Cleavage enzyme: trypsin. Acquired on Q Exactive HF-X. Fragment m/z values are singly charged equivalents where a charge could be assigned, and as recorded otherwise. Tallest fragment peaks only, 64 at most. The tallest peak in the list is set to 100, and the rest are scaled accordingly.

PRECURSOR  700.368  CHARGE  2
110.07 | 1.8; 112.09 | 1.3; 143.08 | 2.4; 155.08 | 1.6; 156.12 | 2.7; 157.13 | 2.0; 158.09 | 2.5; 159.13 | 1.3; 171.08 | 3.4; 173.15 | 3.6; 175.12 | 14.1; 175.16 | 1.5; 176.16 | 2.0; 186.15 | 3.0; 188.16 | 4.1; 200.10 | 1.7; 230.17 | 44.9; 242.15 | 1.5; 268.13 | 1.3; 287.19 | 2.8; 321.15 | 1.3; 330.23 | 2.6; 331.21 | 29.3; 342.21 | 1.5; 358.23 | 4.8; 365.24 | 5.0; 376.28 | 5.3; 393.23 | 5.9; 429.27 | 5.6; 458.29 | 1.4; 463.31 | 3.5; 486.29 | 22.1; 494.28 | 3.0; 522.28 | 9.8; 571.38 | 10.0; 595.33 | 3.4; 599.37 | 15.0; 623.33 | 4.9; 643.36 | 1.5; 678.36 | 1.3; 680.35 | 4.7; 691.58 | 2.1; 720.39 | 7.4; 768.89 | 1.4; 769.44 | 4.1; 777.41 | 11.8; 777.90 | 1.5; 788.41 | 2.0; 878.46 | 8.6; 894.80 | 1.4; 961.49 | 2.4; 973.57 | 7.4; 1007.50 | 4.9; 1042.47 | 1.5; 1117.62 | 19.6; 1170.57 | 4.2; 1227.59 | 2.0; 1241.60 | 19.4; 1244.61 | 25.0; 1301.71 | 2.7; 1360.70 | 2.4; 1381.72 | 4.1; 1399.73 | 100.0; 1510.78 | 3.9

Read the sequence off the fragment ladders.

With m/z 700.368 and charge 2+, the precursor has a neutral mass of 1398.721 Da.

y series (read from the C-terminus; start 19.018, water plus a proton):
y1 376.28: +357.26 = K(+229.16)
y2 463.31: +87.03 = S
y4 720.39: +257.08 = a mass that would fit C(+57.02) + P
y6 878.46: +158.07 = a mass that would fit A + S, or G + T
y7 1007.50: +129.04 = E
From the last y ion to the intact peptide (MH+): 392.23 = Y with the terminal +229.16

With a proton (1.007) as the starting point, the b ladder from the N-terminus reads:
b1 393.23: +392.22 = Y with the terminal +229.16
b2 522.28: +129.05 = E
b3 623.33: +101.05 = T
b4 680.35: +57.02 = G

These singly charged ions give only part of the sequence: [+229.1629]-YETG{257.08}SK[+229.1629].

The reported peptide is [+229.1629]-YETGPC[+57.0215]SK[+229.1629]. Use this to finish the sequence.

PC[+57.0215] weighs 257.083, for the gap of 257.08.
Its calculated mass is 1398.722 Da, and the precursor gives 1398.721.

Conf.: 99%
Peak identities: whole tag at 230.17; a1 at 365.24; y1 at 376.28; b1 at 393.23; y2 at 463.31; a2 at 494.28; b2 at 522.28; a3 at 595.33; b3 at 623.33; b4 at 680.35; y4 at 720.39; y6 at 878.46; y7 at 1007.50; precursor at 1399.73